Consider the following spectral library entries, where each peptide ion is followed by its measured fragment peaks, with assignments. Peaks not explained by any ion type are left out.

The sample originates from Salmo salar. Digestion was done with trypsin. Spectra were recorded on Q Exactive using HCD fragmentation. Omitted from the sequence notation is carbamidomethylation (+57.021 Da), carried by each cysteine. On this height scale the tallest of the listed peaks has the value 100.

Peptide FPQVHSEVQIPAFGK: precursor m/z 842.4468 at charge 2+
101.0712	26	imm(Q)
110.0712	10	imm(H)
120.0807	26	imm(F)
129.1020	32	y1-18
130.0862	11	y1-17
141.1019	7	internal PA-28
147.1126	21	y1
169.0968	27	internal PA
186.1232	10	y2-18
187.1062	5	y2-17
204.1342	38	y2
217.1337	11	a2
226.1180	25	internal PQ
228.1343	5	internal QV
237.1346	5	internal VH
245.1272	8	b2
325.1861	11	internal PQV
351.2021	45	y3
355.1754	7	b3-18
373.1865	22	b3
422.2380	12	y4
444.2576	8	a4
462.2436	5	internal PQVH
472.2525	10	b4
519.2911	100	y5
526.7596	11	b9(2+)
583.3031	5	b10(2+)
606.8158	9	y11(2+)
609.3107	9	b5
632.3755	7	y6
768.9064	11	y14(2+)
825.3773	6	b7
924.4542	8	b8
1052.5198	19	b9
1075.5646	11	y10
1147.5775	6	b10-18
1165.6031	18	b10
1212.6302	15	y11
1311.6974	5	y12
Reliability: secure

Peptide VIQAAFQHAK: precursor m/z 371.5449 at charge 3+
101.0712	17	imm(Q)
110.0713	34	imm(H)
115.0869	6	internal AA-28
120.0807	62	imm(F)
129.1021	17	y1-18
130.0860	16	y1-17
143.0811	5	internal AA
147.1124	16	y1
172.1084	10	internal QA-28
181.1078	5	internal HA-28
185.1643	100	a2
200.1026	9	internal QA
200.1389	5	y2-18
209.1029	28	internal HA
213.1588	14	b2
218.1493	23	y2
242.1503	10	internal IQ
266.1234	5	internal QH
271.1402	4	internal QAA
276.1328	6	internal FQ
313.1856	4	internal IQA
315.6707	13	y5(2+)
337.1608	6	internal QHA
341.2169	4	b3
351.1891	10	y6(2+)
355.2081	28	y3
413.1924	7	internal FQH
442.2282	33	y8-17(2+)
465.2547	7	y4-18
466.2383	15	y4-17
483.2661	10	y4
484.2284	6	internal AFQH
630.3306	17	y5
701.3685	19	y6
772.4063	20	y7
883.4418	5	y8-17
Reliability: secure